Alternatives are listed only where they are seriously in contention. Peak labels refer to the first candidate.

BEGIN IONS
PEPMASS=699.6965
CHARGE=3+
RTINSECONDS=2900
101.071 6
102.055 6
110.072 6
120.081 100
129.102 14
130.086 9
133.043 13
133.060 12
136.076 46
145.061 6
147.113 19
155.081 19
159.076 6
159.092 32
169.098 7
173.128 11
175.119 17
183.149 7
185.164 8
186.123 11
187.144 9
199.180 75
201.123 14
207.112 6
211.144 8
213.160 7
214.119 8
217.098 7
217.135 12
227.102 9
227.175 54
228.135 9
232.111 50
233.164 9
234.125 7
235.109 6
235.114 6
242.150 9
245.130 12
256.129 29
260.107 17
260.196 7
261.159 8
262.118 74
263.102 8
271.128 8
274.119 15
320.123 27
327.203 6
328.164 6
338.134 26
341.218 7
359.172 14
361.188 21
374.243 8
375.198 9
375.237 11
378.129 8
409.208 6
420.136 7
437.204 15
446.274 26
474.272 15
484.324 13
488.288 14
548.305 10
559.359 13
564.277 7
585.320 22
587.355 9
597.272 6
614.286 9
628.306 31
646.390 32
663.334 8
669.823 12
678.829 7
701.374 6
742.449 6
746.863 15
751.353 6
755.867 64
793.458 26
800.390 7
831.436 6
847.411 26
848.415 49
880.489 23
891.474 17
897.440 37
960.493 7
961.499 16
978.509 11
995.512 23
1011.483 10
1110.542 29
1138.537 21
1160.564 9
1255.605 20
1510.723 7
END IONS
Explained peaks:
147.113 y1 +K
260.196 y2 +L
548.305 y5 +SNS
663.334 y6 +D
800.390 y7 +H
897.440 y8 +P
1011.483 y9 +N
1255.605 y11 +PF
628.306 y11^2+
678.829 y12^2+ +T
1510.723 y14 +PG
755.867 y14^2+
227.175 b2 +II
374.243 b3 +F
488.288 b4 +N
587.355 b5 +V
129.102 y1-H2O
130.086 y1-NH3
669.823 y12-H2O^2+
746.863 y14-H2O^2+
199.180 a2
559.359 a5
256.129 internal PGT
359.172 internal PFN
361.188 internal FNV
474.272 internal IFNV
110.072 imm H
120.081 imm F
Possible peptides:
1) IIFNVPGTPFNPHDSNSLK - 0.99
Modifications: none
Precursor mass error: -0.7 ppm
Share of listed intensity explained: 38%
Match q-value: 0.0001
Residues the ladder does not order: P6-G7, P9-F10, S15-S17

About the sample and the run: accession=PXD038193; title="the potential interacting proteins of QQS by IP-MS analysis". This sample is of Arabidopsis thaliana origin. Experimental condition: material: anthers; time: flower stage 12-15; genotype: wild type; extract: anti-FLAG immunoprecipitation. The protein sample was treated with trypsin for digestion. Instrument: LTQ; fragmentation: HCD.